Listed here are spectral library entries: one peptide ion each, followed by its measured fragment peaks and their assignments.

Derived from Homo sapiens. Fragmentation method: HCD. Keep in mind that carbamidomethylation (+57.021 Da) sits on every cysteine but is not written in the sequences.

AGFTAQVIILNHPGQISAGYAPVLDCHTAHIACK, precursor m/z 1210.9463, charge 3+
101.071	9	a2
110.071	12	immonium H
120.081	100	immonium F
129.102	9	y1-H2O
136.076	10	immonium Y
147.112	10	y1
185.091	10	?
197.128	8	int(PV)
249.123	20	int(FT)
257.125	8	?
272.171	7	?
276.133	33	b3
283.139	36	int(PGQ)
288.134	10	?
299.172	8	int(AQV)
301.150	21	int(TAQ)
307.142	38	y2
328.163	7	?
359.171	32	b4-H2O
377.181	45	b4
378.181	49	y3
385.185	21	?
400.217	9	int(TAQV)
402.211	11	?
403.199	9	?
420.224	11	a5
430.207	45	b5-H2O
448.216	32	b5
465.245	8	?
478.276	9	int(ILNH)
491.265	26	y4
558.265	28	b6-H2O
576.276	33	b6
591.358	8	?
628.319	29	y5
630.324	9	?
640.304	7	?
647.337	10	?
657.330	39	b7-H2O
658.323	10	b7-NH3
663.308	8	y11 2+
675.343	55	b7
699.356	28	y6
752.365	9	y13-H2O 2+
760.419	8	?
761.368	59	y13 2+
770.415	8	b8-H2O
788.430	41	b8
796.886	22	y14 2+
800.411	22	y7
802.436	8	?
837.410	8	?
839.957	9	?
873.491	7	?
901.510	11	b9
937.450	9	y8
938.472	8	?
1031.477	7	?
1097.497	36	y9
1120.035	9	?
1144.543	7	?
1183.568	47	y22 2+
1184.553	22	?
1205.589	7	?
1216.589	7	?
1252.081	11	y23 2+
1252.594	23	y23 2+ isotope
1265.660	23	?
1266.680	7	?
1309.106	31	y24 2+
1322.668	9	?
1325.612	22	y11
1365.652	26	y25 2+
1422.191	20	y26 2+
1422.705	82	?
1470.746	7	?
1478.745	42	y27 2+
1479.730	88	?
1520.240	8	?
1520.765	8	?
1521.735	86	y13
1523.703	35	?
1528.266	27	y28 2+
1529.715	14	?
1571.288	10	?
1584.819	8	?
1585.302	8	?
1592.328	9	y29 2+
1592.767	41	y14
1627.817	10	y30 2+
1628.346	8	?
1628.812	26	?
1629.292	10	?
1663.817	7	?
1678.865	8	?
1679.837	8	?
1876.911	8	?
2366.106	9	y22
2367.000	11	?
2869.527	7	?
Est. probability: 99%